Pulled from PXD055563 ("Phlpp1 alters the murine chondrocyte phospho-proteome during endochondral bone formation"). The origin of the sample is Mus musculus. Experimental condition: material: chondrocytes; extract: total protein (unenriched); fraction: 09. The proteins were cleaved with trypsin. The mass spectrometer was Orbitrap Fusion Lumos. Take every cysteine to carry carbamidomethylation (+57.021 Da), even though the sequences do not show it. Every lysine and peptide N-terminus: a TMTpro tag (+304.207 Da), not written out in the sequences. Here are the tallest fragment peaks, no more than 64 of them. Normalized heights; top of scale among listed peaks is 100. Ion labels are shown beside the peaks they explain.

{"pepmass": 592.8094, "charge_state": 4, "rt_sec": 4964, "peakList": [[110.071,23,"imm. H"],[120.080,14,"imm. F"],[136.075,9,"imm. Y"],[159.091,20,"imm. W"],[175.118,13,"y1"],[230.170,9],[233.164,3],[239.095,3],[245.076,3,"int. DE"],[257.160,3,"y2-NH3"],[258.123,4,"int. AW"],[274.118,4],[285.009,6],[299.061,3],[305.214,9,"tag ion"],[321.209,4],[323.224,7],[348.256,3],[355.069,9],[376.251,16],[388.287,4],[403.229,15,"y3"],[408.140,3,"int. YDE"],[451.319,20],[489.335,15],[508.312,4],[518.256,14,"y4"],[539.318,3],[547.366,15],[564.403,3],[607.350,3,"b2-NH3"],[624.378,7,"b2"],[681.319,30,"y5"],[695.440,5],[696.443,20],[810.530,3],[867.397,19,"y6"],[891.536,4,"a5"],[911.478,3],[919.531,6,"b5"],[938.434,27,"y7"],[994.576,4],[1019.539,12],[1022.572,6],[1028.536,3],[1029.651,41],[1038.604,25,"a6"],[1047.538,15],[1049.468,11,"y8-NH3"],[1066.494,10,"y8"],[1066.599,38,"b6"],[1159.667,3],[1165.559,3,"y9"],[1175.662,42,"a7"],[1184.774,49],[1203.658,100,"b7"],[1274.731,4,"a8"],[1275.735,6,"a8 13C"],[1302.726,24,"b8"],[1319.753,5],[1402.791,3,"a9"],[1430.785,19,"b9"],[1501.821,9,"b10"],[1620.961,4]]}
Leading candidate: YRPPTFHVQAWYDEVR [99%]
Calculated mass: 2367.2085 Da
Mass error: +0.0 ppm
Share of listed intensity explained: 63%
Bonds covered: 11 of 15
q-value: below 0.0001
Protein: Cysteine-rich secretory protein LCCL domain-containing 1 (Crispld1, Q8CGD2)
Organism: Mus musculus
Observed mass: 2367.208 Da
Order not fixed by the main ion series: Y1-R2, P3-T5, E14-V15